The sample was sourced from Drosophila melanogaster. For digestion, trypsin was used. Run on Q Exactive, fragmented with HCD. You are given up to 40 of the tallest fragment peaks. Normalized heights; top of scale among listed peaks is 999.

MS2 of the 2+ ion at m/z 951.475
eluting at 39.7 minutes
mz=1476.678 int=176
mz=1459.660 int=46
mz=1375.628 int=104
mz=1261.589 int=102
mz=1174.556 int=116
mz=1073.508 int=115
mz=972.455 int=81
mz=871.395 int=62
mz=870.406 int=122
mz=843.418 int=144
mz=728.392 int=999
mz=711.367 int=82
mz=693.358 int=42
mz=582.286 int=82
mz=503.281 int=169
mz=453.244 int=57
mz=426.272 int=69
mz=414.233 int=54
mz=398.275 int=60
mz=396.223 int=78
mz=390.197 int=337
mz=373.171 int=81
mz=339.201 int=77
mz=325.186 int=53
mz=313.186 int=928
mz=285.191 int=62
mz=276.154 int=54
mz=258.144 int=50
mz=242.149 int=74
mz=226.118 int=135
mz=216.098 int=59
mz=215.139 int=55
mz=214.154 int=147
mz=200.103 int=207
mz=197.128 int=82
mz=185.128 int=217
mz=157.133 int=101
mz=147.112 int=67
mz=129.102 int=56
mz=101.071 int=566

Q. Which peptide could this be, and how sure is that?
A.
  IAQITNSTTEDPQINEK	very high, 99%

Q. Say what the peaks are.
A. immonium Q 101.07, y1-H2O 129.10, y1 147.11, a2 157.13, b2 185.13, IT-H2O internal 197.13, AQ internal 200.10, QI-CO internal 214.15, IT internal 215.14, TN internal 216.10, PQ internal 226.12, QI internal 242.15, y2-H2O 258.14, y2 276.15, a3 285.19, b3 313.19, PQI internal 339.20, y3-NH3 373.17, y3 390.20, a4 398.28, AQIT internal 414.23, b4 426.27, PQIN internal 453.24, y4 503.28, PQINE internal 582.29, b7-NH3 711.37, b7 728.39, y7 843.42, y8 972.46, y9 1073.51, b11 1174.56, y11 1261.59, y12 1375.63, y13-NH3 1459.66, y13 1476.68

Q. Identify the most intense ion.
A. m/z 728.392 represents b7, namely the first 7 residues (IAQITNS), charge 1+.

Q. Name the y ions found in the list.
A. y1, y2, y3, y4, y7, y8, y9, y11, y12 and y13.

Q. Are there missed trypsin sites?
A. The peptide contains none.

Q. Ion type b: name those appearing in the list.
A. b2, b3, b4, b7 and b11.